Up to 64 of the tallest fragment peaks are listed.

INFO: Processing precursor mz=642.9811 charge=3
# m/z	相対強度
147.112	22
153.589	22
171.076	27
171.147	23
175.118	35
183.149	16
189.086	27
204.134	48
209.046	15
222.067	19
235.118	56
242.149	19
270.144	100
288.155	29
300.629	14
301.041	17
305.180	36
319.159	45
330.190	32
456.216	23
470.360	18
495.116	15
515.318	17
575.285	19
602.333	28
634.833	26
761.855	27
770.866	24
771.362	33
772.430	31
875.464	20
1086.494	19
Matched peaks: 147.112 (y1+ +K) | 204.134 (y2+ +G) | 319.159 (y3+ +N[+0.9840]) | 456.216 (y4+ +H) | 770.866 (y14++) | 189.086 (b2+ +ST) | 288.155 (b3+ +V) | 761.855 (y14-H2O++) | 171.076 (b2-H2O+) | 270.144 (b3-H2O+) | 771.362 (y14++ isotope)
Match: STVVPDM[+15.9949]IGHTFAVHN[+0.9840]GK
Confidence: fairly high
Modified residues: oxidation on M7 and deamidation on N16
Molecular formula: C84H131N23O27S
Monoisotopic mass: 1925.9305 Da
Share of listed intensity explained: 45%
Source protein: Small ribosomal subunit protein uS19 (rpsS, A0A0K2G9L0)
Location: 38-55
Observed mass: 1925.921 Da

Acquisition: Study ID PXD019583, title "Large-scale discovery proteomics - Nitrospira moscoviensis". The analysed material came from Nitrospira moscoviensis. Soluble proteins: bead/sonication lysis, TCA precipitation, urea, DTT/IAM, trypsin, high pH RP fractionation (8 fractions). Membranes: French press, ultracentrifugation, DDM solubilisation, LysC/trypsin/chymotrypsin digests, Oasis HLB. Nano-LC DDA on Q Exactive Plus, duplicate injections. Sample conditions: run type: fraction series; strain: M-1; genome: NZ_CP011801.1; material: cells; medium: NOB mineral salts medium with nitrite; setting: membrane bioreactor, steady state; extract: soluble protein fraction, high pH reversed-phase fractionated; fraction: high pH fraction 6. The enzyme used for digestion was trypsin.